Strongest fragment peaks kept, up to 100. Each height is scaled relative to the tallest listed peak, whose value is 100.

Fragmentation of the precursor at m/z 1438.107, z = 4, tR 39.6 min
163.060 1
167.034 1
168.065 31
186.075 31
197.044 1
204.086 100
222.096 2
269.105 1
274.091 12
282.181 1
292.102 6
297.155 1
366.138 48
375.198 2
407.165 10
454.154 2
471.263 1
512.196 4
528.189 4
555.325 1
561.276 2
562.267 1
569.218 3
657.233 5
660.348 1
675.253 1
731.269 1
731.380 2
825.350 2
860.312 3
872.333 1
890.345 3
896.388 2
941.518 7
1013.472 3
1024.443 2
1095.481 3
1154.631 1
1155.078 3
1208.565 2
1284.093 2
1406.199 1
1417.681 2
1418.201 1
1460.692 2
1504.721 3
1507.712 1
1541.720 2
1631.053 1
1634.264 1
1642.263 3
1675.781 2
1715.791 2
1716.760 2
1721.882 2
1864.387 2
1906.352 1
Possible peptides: no reliable match

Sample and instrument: The digesting enzyme was trypsin. The spectra were recorded with HCD fragmentation.